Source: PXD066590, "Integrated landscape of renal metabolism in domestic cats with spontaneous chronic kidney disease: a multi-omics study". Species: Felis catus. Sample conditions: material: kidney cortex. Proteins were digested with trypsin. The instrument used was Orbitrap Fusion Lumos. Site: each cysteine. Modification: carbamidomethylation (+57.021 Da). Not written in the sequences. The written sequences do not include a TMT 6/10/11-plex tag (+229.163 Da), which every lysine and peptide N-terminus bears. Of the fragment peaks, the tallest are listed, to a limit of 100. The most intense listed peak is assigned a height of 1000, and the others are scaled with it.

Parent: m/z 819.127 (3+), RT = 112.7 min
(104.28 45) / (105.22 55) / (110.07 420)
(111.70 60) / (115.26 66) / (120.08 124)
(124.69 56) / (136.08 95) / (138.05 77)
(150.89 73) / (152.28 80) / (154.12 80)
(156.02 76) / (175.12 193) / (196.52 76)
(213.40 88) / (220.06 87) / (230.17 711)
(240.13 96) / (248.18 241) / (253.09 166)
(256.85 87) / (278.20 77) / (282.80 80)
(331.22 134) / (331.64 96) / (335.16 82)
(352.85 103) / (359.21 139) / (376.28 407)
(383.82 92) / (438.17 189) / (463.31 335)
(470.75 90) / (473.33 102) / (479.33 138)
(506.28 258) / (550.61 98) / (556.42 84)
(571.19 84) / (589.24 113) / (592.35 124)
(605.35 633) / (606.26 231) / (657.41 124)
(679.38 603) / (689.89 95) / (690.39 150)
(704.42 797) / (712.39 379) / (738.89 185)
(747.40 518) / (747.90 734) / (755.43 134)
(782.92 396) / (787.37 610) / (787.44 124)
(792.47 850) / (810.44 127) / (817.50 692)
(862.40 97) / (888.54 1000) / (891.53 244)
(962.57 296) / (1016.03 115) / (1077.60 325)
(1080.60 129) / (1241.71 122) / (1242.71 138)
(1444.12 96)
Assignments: b6+ = 888.54, y5+ = 792.47, b4+ = 704.42, b12++ isotope = 747.90, tag ion = 230.17, b5+ = 817.50, b3+ = 605.35, y4+ = 679.38, b12++ = 747.40, imm(H) = 110.07, y1+ = 376.28, b13++ = 782.92, y2+ = 463.31, y8+ = 1077.60, y7+ = 962.57, b2+ = 506.28, y6+ = 891.53, internal PAANHD = 606.26, internal ANHD = 438.17, b12-NH3++ = 738.89, internal HD = 253.09, b11++ isotope = 690.39, b1+ = 359.21, b10+ isotope = 1242.71, a1+ = 331.22, imm(F) = 120.08, y3+ = 592.35, b10+ = 1241.71, internal APA = 240.13, b11++ = 689.89
Candidate: EFVVIAPAANHDAVLSESK
Posterior probability: 99%
Modifications: only the fixed ones
Molecular formula: C105[13C]8H181N25[15N]2O33
Monoisotopic mass: 2454.3524 Da
Explained intensity: 70%
Bond coverage: 15 of 18
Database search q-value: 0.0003
From protein: Rab3 GTPase-activating protein catalytic subunit (RAB3GAP1, A0ABI7YCG6)
Position in protein: 176-194
Precursor neutral mass: 2454.359 Da
Residues whose order the peaks leave open: P7-N10